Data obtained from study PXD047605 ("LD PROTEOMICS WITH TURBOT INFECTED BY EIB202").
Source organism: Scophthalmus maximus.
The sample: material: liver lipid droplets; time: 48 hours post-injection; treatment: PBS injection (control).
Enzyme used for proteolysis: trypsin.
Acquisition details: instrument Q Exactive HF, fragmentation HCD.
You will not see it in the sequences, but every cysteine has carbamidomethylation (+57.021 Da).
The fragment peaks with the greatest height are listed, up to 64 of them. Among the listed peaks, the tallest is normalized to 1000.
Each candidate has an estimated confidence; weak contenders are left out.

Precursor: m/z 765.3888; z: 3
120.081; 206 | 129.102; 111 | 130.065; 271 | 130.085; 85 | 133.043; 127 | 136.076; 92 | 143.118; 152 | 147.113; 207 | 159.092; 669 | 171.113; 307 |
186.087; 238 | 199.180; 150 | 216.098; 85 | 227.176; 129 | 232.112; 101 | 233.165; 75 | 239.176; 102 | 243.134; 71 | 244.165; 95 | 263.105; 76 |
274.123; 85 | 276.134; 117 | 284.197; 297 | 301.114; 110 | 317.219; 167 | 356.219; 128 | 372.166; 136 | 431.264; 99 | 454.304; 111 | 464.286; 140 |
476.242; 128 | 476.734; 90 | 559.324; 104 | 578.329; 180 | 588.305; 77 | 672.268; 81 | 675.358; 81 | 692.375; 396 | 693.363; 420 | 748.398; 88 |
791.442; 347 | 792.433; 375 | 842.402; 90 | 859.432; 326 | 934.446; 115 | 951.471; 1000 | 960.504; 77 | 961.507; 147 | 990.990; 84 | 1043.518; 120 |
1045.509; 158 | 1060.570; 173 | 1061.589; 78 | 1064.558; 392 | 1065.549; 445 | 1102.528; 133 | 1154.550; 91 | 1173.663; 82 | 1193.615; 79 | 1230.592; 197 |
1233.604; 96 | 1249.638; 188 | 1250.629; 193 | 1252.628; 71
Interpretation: VAIFQN(+0.98)GQWGQICVNNFGLK
Match probability: 95%
Runners-up: nothing close
Molecular formula: C104H156N28O29S | Monoisotopic mass: 2293.1314 Da | Error: +5.7 ppm | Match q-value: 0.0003
Labelled peaks:
  147.113 y1 +K
  317.219 y3 +GL
  464.286 y4 +F
  578.329 y5 +N
  692.375 y6 +N
  791.442 y7 +V
  951.471 y8 +C
  476.242 y8++
  1064.558 y9 +I
  1249.638 y11 +GQ
  171.113 b2 +VA
  284.197 b3 +I
  431.264 b4 +F
  559.324 b5 +Q
  859.432 b8 +N(+0.98)GQ
  1045.509 b9 +W
  1102.528 b10 +G
  1230.592 b11 +Q
  129.102 y1-H2O
  130.085 y1-NH3
  934.446 y8-NH3
  842.402 b8-NH3
  143.118 a2
  186.087 internal GQ
  274.123 internal IC
  276.134 internal FQ
  301.114 internal QN(+0.98)G
  372.166 internal GQW
  120.081 immonium F
  133.043 immonium C(cam)
  159.092 immonium W